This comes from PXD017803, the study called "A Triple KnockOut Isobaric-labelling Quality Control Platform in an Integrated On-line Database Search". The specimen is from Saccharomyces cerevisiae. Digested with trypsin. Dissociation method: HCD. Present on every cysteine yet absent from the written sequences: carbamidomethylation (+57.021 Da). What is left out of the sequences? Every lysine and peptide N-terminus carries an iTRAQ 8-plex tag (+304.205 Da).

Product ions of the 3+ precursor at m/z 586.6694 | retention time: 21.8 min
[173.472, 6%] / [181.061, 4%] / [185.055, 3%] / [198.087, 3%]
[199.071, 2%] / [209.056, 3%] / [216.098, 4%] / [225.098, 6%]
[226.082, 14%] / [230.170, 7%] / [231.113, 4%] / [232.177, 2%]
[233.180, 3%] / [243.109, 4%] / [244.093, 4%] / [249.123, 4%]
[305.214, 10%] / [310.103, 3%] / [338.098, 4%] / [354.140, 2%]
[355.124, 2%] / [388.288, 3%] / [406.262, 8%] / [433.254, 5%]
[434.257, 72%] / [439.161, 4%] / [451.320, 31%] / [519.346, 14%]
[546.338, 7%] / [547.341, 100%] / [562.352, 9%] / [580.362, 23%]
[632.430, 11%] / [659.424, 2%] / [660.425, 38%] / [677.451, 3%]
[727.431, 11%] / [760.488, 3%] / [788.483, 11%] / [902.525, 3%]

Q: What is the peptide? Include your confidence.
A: ELIQNEFEK
Estimated probability: 99%

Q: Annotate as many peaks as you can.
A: 451.320 = y1, 580.362 = y2, 727.431 = y3, 434.257 = b1, 547.341 = b2, 660.425 = b3, 788.483 = b4, 902.525 = b5, 562.352 = y2-18, 406.262 = a1, 519.346 = a2, 632.430 = a3, 760.488 = a4, 216.098 = internal-NE-28, 226.082 = internal-NE-18, 243.109 = internal-QN, 244.093 = internal-NE, 305.214 = cleaved tag

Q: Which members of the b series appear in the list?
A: b1, b2, b3, b4 and b5.

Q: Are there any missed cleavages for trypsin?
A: Count: 0.

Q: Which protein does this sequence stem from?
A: Cell division control protein 10 (CDC10, P25342), residues 194 to 202.

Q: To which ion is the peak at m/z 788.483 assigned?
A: What appears at m/z 788.483 is b4, namely the first 4 residues (ELIQ), charge 1+.